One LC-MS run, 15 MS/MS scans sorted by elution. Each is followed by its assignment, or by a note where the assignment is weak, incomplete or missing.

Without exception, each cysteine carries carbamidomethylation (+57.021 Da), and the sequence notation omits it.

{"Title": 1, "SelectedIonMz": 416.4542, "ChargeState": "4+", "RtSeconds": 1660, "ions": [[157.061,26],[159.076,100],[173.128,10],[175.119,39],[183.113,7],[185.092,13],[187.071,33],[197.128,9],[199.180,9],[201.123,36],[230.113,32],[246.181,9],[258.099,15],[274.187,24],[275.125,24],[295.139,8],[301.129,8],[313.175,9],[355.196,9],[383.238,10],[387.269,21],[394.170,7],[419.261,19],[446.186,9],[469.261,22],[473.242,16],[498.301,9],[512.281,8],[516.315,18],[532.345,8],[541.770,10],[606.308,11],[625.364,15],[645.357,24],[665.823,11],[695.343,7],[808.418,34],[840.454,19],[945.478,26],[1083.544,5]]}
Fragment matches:
y1+ +R: 175.119
y2+ +V: 274.187
y3+ +L: 387.269
y4+ +E: 516.315
y5+ +E: 645.357
y6+ +Y: 808.418
y7+ +H: 945.478
y7++: 473.242
y8++ +H: 541.770
y4-H2O+: 498.301
y10-NH3++: 665.823
Rank 1: SDIQHHHYEELVR
Posterior probability: 99%

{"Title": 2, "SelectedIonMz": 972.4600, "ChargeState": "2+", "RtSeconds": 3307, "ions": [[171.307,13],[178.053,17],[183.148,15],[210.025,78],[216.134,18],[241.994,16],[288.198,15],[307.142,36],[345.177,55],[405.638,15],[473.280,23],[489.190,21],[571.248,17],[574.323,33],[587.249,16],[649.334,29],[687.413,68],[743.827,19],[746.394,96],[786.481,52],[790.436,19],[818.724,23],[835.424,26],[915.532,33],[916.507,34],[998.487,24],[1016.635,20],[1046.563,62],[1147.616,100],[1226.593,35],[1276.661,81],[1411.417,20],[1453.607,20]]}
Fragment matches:
y2+ +CK: 307.142
y5+ +KVD: 649.334
y7+ +SV: 835.424
y8+ +Y: 998.487
y10+ +EV: 1226.593
b5+: 489.190
Rank 1: STDNAEVEVYSVKVDCK at M+1
Posterior probability: 90%

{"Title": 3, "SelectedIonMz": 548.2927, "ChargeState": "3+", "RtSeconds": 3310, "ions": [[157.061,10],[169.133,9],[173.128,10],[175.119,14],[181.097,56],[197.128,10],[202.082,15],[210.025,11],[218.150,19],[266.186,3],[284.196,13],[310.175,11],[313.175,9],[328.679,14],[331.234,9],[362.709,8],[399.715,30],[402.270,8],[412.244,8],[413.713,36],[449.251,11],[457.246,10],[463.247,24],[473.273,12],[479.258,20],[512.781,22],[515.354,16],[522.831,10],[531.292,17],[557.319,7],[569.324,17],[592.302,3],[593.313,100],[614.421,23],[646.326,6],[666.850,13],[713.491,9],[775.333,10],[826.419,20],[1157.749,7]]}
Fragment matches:
y2+ +YK: 310.175
y3+ +F: 457.246
b8++: 479.258
b10++ +LD: 593.313
b11++ +F: 666.850
y10-NH3++: 592.302
Rank 1: RRELTATELDFYK at M+1
Posterior probability: 65%

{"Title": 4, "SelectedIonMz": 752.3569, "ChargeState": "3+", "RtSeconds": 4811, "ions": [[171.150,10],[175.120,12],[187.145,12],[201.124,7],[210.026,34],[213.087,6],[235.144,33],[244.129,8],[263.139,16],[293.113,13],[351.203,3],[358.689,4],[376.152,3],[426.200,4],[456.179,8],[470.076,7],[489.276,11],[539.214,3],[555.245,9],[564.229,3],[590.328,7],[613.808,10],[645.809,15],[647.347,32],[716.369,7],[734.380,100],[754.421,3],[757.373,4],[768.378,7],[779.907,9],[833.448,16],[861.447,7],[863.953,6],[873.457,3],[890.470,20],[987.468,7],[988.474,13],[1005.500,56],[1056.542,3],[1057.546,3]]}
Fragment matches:
y1+ +R: 175.120
y4+ +SNL: 489.276
y5+ +T: 590.328
y6+ +G: 647.347
y7+ +S: 734.380
y8+ +V: 833.448
y9+ +G: 890.470
y10+ +N(+0.98): 1005.500
b2+ +YV: 263.139
b3+ +Y: 426.200
b4+ +E: 555.245
y7-H2O+: 716.369
y7-H2O++: 358.689
y10-NH3+: 988.474
a2+: 235.144
int. SI: 201.124
int. GVS: 244.129
int. YE: 293.113
int. YEY: 456.179
Rank 1: YVYEYTTESIN(+0.98)GVSGTSNLR at M+1
Posterior probability: 90%

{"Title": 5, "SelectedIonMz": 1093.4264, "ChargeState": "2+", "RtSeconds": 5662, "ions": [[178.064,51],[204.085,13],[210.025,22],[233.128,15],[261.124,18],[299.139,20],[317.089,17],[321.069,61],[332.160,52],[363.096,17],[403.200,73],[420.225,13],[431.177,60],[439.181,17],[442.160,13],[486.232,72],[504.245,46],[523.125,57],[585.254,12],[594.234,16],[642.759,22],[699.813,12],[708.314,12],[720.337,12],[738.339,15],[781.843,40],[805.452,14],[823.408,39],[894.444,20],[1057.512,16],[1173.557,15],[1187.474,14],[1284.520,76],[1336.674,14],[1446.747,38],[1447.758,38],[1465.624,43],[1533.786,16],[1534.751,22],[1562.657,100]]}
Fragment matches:
y12+: 1465.624
y13+ +P: 1562.657
y13++: 781.843
b2+ +CC: 321.069
b4+ +SD: 523.125
int. CSD: 363.096
int. PPED: 439.181
Rank 1: CCSDTPPEDCERDVADLF
Posterior probability: 60%

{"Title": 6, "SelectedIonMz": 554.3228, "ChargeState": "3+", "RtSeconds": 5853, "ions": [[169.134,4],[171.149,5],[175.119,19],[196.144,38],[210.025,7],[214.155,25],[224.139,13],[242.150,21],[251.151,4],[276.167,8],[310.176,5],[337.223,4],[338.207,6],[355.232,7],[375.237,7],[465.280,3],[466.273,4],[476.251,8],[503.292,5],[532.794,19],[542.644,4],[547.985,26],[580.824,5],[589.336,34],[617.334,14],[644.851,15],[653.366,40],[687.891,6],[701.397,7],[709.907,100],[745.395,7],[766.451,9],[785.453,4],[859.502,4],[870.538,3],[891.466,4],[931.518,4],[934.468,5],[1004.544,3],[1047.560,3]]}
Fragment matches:
y5+: 653.366
y6+ +L: 766.451
parent-NH3+++: 547.985
Rank 1: TTAHLAVKALPVYFK at M+2
Posterior probability: 55%

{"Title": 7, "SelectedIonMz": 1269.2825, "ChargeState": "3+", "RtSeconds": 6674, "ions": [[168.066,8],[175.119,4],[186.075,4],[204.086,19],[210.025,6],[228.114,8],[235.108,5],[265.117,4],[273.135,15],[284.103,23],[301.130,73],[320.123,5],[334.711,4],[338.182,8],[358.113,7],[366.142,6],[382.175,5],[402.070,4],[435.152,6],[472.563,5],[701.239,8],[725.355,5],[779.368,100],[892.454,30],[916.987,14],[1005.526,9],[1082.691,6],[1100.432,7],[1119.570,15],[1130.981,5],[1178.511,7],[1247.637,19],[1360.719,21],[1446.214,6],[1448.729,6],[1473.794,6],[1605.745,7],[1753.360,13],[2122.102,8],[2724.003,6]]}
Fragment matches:
y1+ +R: 175.119
y2+ +Y: 338.182
y6+: 779.368
y7+ +L: 892.454
y8+ +L: 1005.526
y9+ +N: 1119.570
y10+ +Q: 1247.637
y11+ +L: 1360.719
y12+ +L: 1473.794
y19+: 2122.102
y32++: 1753.360
b2+ +YH: 301.130
b10+: 1100.432
b8-NH3++: 435.152
a2+: 273.135
Rank 1: YHPGSNDDDVKELN(+0.98)VGGATNTFLLQNLLPNTEYR
Posterior probability: 60%
Other candidates: YHPGSNDDDVKELNVGGATN(+0.98)TFLLQNLLPNTEYR (25%)

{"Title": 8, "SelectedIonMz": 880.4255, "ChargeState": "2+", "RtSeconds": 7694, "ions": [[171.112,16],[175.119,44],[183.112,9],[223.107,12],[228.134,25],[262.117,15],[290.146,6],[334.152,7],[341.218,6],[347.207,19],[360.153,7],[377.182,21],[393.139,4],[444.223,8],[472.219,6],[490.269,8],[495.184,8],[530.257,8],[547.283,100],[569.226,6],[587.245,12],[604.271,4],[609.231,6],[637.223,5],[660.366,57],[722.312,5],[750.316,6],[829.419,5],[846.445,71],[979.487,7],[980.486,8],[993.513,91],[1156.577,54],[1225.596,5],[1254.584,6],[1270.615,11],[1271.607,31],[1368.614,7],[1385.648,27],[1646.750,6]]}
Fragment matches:
y1+ +R: 175.119
y2+ +D: 290.146
y5+ +GLS: 547.283
y6+ +I: 660.366
y7+ +W: 846.445
y8+ +F: 993.513
y9+ +Y: 1156.577
y10+ +N(+0.98): 1271.607
y11+ +N: 1385.648
y14+ +GGF: 1646.750
b2+ +IG: 171.112
b3+ +G: 228.134
b6+ +FNN(+0.98): 604.271
y3-NH3+: 360.153
y5-NH3+: 530.257
y7-NH3+: 829.419
y10-NH3+: 1254.584
y11-NH3+: 1368.614
b5-NH3+: 472.219
b6-NH3+: 587.245
int. FN: 262.117
int. FW: 334.152
int. NN(+0.98)Y: 393.139
Rank 1: IGGFNN(+0.98)YFWIGLSDR
Posterior probability: 90%
Other candidates: IGGFN(+0.98)NYFWIGLSDR (5%)
The site of the modification is ambiguous.

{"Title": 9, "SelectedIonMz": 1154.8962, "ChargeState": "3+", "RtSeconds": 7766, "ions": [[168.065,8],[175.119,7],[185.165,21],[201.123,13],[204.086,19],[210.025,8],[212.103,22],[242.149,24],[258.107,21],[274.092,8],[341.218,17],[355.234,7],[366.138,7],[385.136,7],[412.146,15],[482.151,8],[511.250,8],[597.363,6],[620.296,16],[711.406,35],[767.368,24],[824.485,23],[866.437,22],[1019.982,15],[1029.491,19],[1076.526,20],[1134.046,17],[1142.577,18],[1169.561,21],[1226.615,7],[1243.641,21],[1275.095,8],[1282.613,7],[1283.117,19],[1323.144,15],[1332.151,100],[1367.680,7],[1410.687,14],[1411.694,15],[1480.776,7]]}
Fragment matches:
y1+ +R: 175.119
y20++: 1226.615
y22++ +PN: 1332.151
y23++ +A: 1367.680
b3+ +VLQ: 341.218
b19++: 1019.982
y22-H2O++: 1323.144
a2+: 185.165
int. PNIAD: 511.250
Rank 1: VLQEGDSAPNIADLS(+27.99)KEENHTLYIFGWMTR
Posterior probability: 25%

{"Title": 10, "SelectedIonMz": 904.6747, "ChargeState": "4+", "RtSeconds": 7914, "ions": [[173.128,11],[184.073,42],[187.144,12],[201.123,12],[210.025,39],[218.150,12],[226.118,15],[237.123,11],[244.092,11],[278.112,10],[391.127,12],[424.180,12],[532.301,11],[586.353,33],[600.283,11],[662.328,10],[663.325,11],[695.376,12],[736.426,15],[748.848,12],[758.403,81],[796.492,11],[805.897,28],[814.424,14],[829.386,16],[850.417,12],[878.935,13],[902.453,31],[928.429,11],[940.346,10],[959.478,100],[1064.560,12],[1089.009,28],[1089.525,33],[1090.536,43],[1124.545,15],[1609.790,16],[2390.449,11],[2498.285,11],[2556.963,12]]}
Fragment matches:
y2+ +AK: 218.150
y5+ +NTV: 532.301
y7+ +PE: 758.403
y9+ +GS: 902.453
y10+ +G: 959.478
y11+ +M: 1090.536
b2+ +NE: 244.092
b3+ +M(+15.99): 391.127
b12++: 748.848
b13+ +I: 1609.790
b14++ +F: 878.935
b18++: 1089.009
b19++ +A: 1124.545
y2-NH3+: 201.123
int. YN: 278.112
Rank 1: NEM(+15.99)LFMEVHHVLIFFTDGAYNMGGSPENTVAK at M+1
Posterior probability: 85%

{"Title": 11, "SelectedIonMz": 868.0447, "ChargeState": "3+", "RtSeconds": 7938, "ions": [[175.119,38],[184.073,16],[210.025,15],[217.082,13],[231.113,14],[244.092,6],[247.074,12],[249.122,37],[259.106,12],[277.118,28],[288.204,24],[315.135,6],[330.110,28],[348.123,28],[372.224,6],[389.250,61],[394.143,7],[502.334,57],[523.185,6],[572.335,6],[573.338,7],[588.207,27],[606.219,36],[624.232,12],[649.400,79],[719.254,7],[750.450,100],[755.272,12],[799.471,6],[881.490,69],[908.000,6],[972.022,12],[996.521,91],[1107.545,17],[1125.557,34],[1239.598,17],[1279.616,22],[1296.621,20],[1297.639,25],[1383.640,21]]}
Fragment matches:
y1+ +R: 175.119
y2+ +L: 288.204
y3+ +T: 389.250
y4+ +L: 502.334
y5+ +F: 649.400
y6+ +T: 750.450
y7+ +M: 881.490
y8+ +D: 996.521
y9+ +E: 1125.557
y10+ +N: 1239.598
y11+ +G: 1296.621
b2+ +EF: 277.118
b4+ +MD: 523.185
b5+ +T: 624.232
y3-NH3+: 372.224
y9-H2O+: 1107.545
b2-H2O+: 259.106
b5-H2O+: 606.219
a2+: 249.122
int. DT: 217.082
int. NE: 244.092
int. MD: 247.074
int. MDT-H2O: 330.110
int. MDT: 348.123
int. FMD: 394.143
Rank 1: EFMDTM(+15.99)LGDCSGNEDMTFLTLR at M+3
Posterior probability: 90%

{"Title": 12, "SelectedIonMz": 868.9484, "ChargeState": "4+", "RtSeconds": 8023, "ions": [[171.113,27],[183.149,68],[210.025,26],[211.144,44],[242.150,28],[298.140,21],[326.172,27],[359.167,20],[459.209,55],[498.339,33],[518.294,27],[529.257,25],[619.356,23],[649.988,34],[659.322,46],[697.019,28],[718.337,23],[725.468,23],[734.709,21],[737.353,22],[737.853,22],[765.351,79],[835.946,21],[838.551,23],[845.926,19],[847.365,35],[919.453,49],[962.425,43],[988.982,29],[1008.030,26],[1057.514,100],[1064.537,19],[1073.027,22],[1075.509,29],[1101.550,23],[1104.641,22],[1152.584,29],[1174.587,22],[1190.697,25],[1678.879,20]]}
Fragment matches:
y6+: 718.337
y7+ +E: 847.365
y9+ +PI: 1057.514
y9++: 529.257
y30+++: 1101.550
b2+ +VA: 171.113
b3+ +A: 242.150
b5+ +YL: 518.294
b18++: 988.982
y10-H2O+: 1152.584
y16-NH3+: 1678.879
int. PAE: 298.140
Rank 1: VAAYLVLMKDPQPAELAQLAAALPIEEDQQAK with a calcium ion in place of two protons (+37.947 Da) (unlocalised)
Posterior probability: 40%

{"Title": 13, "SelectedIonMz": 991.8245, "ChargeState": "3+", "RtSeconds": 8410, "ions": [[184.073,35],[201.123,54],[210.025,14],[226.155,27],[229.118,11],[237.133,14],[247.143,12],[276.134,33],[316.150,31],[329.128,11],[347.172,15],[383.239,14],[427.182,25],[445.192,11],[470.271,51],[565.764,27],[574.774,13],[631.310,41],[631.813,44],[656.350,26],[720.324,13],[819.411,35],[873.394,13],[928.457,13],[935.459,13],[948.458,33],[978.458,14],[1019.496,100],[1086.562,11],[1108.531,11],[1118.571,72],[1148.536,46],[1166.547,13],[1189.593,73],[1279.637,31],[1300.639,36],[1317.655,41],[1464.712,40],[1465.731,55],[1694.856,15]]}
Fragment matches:
y3+ +HVK: 383.239
y4+ +S: 470.271
y5+ +W: 656.350
y6+ +Y: 819.411
y7+ +E: 948.458
y8+ +A: 1019.496
y9+ +V: 1118.571
y10+ +A: 1189.593
y11+ +Q: 1317.655
y12+ +F: 1464.712
y14+ +MV: 1694.856
b10+: 978.458
b12+ +ST: 1166.547
b13+ +I: 1279.637
b18++: 928.457
y11-NH3+: 1300.639
b12-H2O+: 1148.536
b12-H2O++: 574.774
b13-H2O++: 631.310
b13-NH3++: 631.813
int. HV: 237.133
int. VF: 247.143
int. FQ: 276.134
int. FQA: 347.172
Rank 1: (+43.01)-KVGGGYGSTQSTIMVFQAVAEYWSHVK
Posterior probability: 85%

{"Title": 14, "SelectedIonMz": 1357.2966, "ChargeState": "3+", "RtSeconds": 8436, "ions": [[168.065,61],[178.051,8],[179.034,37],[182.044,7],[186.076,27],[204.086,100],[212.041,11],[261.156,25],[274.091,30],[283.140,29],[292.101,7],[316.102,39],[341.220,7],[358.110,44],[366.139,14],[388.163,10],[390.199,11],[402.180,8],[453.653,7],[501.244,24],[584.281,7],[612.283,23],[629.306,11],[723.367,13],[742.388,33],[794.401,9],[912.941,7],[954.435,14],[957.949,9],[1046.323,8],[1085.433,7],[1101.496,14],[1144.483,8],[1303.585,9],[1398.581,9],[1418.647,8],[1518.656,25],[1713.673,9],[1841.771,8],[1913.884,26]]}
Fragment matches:
y3+ +GGK: 261.156
y4+ +E: 390.199
y7+ +GYL: 723.367
y8+ +A: 794.401
y9+ +C: 954.435
y10+ +F: 1101.496
y12+ +AM: 1303.585
y14+ +TN: 1518.656
y18+: 1913.884
b3+ +LQC: 402.180
b5+ +LN: 629.306
b6+ +I: 742.388
b5-NH3+: 612.283
int. PGQ: 283.140
int. LNI: 341.220
int. CLN: 388.163
int. CLNI: 501.244
Rank 1: LQCLNIPILSYSDCNNSYPGQITNAMFCAGYLEGGK at M+1
Posterior probability: 80%

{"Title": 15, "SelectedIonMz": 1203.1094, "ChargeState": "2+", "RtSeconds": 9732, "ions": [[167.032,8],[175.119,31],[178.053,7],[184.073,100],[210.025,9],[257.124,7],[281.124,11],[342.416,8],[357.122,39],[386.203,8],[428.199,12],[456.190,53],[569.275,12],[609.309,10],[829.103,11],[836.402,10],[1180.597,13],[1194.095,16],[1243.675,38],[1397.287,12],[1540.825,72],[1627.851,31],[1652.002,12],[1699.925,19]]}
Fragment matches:
y1+ +R: 175.119
y4+ +FTW: 609.309
y10+: 1243.675
y13+ +PSI: 1540.825
y14+ +S: 1627.851
parent-NH3++: 1194.095
Rank 1: DGITTSMASPSIGFLGFLFTWR at M+1
Posterior probability: 60%

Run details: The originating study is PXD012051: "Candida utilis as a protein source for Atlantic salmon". Origin (species): Salmo salar. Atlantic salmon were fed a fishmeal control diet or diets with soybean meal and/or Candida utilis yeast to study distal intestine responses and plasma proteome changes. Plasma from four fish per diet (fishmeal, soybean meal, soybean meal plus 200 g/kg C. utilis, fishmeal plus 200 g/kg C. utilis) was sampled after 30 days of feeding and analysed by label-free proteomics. The sample: material: blood plasma. Enzymatic digestion was performed using trypsin. Instrument of acquisition: Q Exactive.